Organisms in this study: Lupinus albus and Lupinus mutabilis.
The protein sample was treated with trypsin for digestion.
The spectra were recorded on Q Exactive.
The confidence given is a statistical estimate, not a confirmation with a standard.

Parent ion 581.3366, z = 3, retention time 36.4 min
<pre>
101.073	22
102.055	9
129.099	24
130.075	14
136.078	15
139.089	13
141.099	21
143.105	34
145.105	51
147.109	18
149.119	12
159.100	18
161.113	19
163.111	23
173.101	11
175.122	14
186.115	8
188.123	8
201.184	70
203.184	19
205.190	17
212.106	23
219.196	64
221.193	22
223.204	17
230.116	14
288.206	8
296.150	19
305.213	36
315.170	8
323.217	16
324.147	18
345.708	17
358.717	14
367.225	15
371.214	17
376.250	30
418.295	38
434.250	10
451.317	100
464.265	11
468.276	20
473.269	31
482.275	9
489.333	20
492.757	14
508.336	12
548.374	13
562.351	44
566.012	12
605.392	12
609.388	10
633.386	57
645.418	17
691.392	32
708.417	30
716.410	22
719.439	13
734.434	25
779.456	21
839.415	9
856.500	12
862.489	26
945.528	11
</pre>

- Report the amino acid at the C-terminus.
  K, that is, lysine.

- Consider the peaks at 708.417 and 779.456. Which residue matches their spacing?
  gap=71.039; residue=alanine (A); residue mass=71.037

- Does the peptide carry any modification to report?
  Yes, this peptide carries an iTRAQ 8-plex tag on the N-terminus and an iTRAQ 8-plex tag on K11.

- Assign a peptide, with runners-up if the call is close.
  (+304.21)-LSGATQTAQEK(+304.21) (prob. 0.99)

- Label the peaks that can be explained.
  451.32 y1, 708.42 y3, 779.46 y4, 418.30 b1, 562.35 b3, 633.39 b4, 734.43 b5, 862.49 b6, 691.39 y3-NH3, 345.71 y3-H2O(2+), 945.53 b7-H2O, 605.39 a4, 102.06 imm. E, 305.21 tag ion